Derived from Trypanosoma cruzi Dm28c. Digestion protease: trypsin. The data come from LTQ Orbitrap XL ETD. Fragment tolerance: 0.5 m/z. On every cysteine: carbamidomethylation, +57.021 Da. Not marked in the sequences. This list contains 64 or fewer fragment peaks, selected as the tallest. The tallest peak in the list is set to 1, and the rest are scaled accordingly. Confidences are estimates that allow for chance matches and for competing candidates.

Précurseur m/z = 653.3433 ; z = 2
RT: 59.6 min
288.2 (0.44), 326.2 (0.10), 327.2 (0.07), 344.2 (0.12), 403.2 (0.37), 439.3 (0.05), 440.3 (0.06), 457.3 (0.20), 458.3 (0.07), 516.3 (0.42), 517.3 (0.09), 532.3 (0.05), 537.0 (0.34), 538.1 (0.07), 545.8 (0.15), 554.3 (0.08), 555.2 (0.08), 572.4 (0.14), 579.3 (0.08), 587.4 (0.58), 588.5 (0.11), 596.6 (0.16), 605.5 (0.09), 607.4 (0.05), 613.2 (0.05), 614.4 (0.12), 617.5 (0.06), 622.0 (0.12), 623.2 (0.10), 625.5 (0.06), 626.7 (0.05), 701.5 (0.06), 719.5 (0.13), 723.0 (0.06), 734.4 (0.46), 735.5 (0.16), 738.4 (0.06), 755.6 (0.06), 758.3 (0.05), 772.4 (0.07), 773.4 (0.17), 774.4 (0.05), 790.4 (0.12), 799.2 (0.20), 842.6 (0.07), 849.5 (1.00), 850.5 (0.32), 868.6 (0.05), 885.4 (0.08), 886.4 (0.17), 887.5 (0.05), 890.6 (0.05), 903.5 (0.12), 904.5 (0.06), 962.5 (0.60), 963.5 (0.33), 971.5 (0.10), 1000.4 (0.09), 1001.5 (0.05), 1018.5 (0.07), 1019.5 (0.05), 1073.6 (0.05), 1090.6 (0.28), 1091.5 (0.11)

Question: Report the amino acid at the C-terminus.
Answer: Arginine, symbol R.

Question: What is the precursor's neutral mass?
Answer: Computed: 1304.672 Da. Method: (m/z − 1.00728) × 2.

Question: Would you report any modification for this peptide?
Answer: No, there is none to report.

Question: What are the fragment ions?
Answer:
y2 +LR: 288.2
y3 +D: 403.2
y4 +L: 516.3
y5 +A: 587.4
y6 +F: 734.4
y7 +D: 849.5
y8 +L: 962.5
y9 +Q: 1090.6
y9^2: 545.8
y10^2 +T: 596.6
b3 +NTQ: 344.2
b4 +L: 457.3
b5 +D: 572.4
b6 +F: 719.5
b7 +A: 790.4
b8 +L: 903.5
b9 +D: 1018.5
y9-NH3: 1073.6
y9-H2O^2: 537.0
b3-H2O: 326.2
b4-H2O: 439.3
b4-NH3: 440.3
b5-H2O: 554.3
b6-H2O: 701.5
b7-H2O: 772.4
b7-NH3: 773.4
b8-H2O: 885.4
b8-NH3: 886.4
b9-H2O: 1000.4
b4 13C: 458.3
y4 13C: 517.3
y5 13C: 588.5
y6 13C: 735.5
b7-NH3 13C: 774.4
y7 13C: 850.5
b8-NH3 13C: 887.5
b8 13C: 904.5
y8 13C: 963.5
b9 13C: 1019.5
y9 13C: 1091.5

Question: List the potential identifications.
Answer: NTQLDFALDLR
Probability correct: 99%
Alternative assignments: -

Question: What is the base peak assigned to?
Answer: The peak at m/z 849.5 belongs to y7, i.e. the last 7 residues (DFALDLR), charge 1+.